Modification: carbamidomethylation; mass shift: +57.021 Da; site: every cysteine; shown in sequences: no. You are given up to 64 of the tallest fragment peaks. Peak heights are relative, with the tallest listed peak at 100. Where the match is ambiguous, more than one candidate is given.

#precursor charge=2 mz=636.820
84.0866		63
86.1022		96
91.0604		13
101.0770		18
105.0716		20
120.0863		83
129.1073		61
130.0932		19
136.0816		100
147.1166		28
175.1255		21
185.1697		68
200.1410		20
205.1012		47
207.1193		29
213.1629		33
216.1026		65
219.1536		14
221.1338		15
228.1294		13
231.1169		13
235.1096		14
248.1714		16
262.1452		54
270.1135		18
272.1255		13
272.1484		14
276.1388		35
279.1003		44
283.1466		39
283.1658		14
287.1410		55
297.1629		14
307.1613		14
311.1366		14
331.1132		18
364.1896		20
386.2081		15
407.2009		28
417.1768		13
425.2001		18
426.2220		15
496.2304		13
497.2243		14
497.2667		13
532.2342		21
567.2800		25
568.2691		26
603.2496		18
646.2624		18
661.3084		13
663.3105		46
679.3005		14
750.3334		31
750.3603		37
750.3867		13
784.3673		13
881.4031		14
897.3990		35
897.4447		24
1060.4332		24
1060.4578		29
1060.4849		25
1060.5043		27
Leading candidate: VIYFSTCINR - 90%
Mods: only the fixed ones
Molecular formula: C57H89N15O16S
Bond coverage: 5 of 9
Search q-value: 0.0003
Neutral mass: 1271.625 Da
Peak identities:
84.0866		63 [?]
86.1022		96 [?]
91.0604		13 [?]
101.0770		18 [?]
105.0716		20 [?]
120.0863		83 [?]
129.1073		61 [?]
130.0932		19 [?]
136.0816		100 [?]
147.1166		28 [?]
175.1255		21 [y1]
185.1697		68 [a2]
200.1410		20 [?]
205.1012		47 [?]
207.1193		29 [?]
213.1629		33 [b2]
216.1026		65 [?]
219.1536		14 [?]
221.1338		15 [?]
228.1294		13 [?]
231.1169		13 [?]
235.1096		14 [?]
248.1714		16 [?]
262.1452		54 [?]
270.1135		18 [?]
272.1255		13 [y2-NH3]
272.1484		14 [?]
276.1388		35 [?]
279.1003		44 [?]
283.1466		39 [?]
283.1658		14 [?]
287.1410		55 [?]
297.1629		14 [?]
307.1613		14 [?]
311.1366		14 [?]
331.1132		18 [?]
364.1896		20 [?]
386.2081		15 [?]
407.2009		28 [?]
417.1768		13 [?]
425.2001		18 [?]
426.2220		15 [?]
496.2304		13 [?]
497.2243		14 [?]
497.2667		13 [?]
532.2342		21 [?]
567.2800		25 [?]
568.2691		26 [?]
603.2496		18 [?]
646.2624		18 [?]
661.3084		13 [?]
663.3105		46 [y5]
679.3005		14 [?]
750.3334		31 [?]
750.3603		37 [y6]
750.3867		13 [?]
784.3673		13 [?]
881.4031		14 [?]
897.3990		35 [?]
897.4447		24 [y7]
1060.4332		24 [?]
1060.4578		29 [?]
1060.4849		25 [y8]
1060.5043		27 [?]

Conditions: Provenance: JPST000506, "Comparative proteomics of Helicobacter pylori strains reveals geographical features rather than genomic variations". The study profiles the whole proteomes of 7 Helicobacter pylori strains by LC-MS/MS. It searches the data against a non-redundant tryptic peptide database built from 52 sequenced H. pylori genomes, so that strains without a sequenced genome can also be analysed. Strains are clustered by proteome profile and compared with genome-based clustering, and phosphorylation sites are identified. Sample conditions: organism: Helicobacter pylori. Digestion of the proteins employed trypsin.